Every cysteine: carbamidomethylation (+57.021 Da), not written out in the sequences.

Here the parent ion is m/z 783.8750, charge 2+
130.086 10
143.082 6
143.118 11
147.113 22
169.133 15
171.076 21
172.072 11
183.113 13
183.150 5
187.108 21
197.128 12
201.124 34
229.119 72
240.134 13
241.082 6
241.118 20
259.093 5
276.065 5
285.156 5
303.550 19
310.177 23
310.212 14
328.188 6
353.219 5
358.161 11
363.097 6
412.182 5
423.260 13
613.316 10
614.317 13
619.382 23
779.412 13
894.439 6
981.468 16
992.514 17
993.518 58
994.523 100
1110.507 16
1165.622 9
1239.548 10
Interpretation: LDVEESDCPVLYK
Conf.: 99%
Monoisotopic mass: 1565.7283 Da
Precursor error: +4.5 ppm
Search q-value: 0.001
Neutral mass: 1565.735 Da
Termini: one end was not made by the enzyme
Order not fixed by the main ion series: L1-D2, P9-V10
Fragment ions: y1 (147.11) | y2 (310.18) | y3 (423.26) | y5 (619.38) | y6 (779.41) | y7 (894.44) | y8 (981.47) | y9 (1110.51) | y10 (1239.55) | b2 (229.12) | b3 (328.19) | y1-NH3 (130.09) | a2 (201.12) | int. PVL (310.21) | int. VEE (358.16) | int. SDC (363.10)

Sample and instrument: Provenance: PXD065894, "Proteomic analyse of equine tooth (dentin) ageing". Organism of origin: Equus caballus. Conditions of this sample: material: dentin. Proteins were proteolysed with trypsin. Instrument of acquisition: Q Exactive HF.